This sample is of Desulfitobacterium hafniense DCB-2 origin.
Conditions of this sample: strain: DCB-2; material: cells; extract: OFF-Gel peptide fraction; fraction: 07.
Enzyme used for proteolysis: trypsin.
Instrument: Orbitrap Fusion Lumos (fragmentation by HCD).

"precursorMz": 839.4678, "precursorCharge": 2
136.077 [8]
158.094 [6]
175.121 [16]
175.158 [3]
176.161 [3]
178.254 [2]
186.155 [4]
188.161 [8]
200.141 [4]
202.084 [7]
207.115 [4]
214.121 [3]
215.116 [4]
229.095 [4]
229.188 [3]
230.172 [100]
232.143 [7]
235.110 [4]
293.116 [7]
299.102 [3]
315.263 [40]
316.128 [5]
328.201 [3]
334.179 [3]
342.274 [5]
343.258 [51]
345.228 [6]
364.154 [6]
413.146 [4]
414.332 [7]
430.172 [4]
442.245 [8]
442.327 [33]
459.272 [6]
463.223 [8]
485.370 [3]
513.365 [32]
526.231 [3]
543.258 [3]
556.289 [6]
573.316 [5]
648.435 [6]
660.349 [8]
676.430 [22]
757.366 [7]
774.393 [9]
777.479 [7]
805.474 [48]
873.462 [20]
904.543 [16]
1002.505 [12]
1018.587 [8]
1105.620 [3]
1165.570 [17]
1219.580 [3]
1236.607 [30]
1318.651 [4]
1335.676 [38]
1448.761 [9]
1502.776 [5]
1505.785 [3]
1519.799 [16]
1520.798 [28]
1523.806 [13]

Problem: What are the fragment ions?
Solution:
immonium Y	136.077
y1-17	158.094
y1	175.121
NS internal	202.084
AY-28 internal	207.115
VN internal	214.121
y2-17	215.116
NN internal	229.095
intact tag	230.172
y2	232.143
AY internal	235.110
YE internal	293.116
a1	315.263
NSN internal	316.128
y3-17	328.201
VAY internal	334.179
b1	343.258
y3	345.228
AYE internal	364.154
a2	414.332
NSNN internal	430.172
y4-17	442.245
b2	442.327
y4	459.272
VAYE internal	463.223
a3	485.370
b3	513.365
y5-17	556.289
y5	573.316
a4	648.435
y6	660.349
b4	676.430
y7-17	757.366
y7	774.393
a5	777.479
b5	805.474
y8	873.462
b6	904.543
y9	1002.505
b7	1018.587
b8	1105.620
y10	1165.570
y11-17	1219.580
y11	1236.607
y12-17	1318.651
y12	1335.676

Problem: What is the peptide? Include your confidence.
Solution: (+229.16)-IVAYEVNSNNIGR (99%)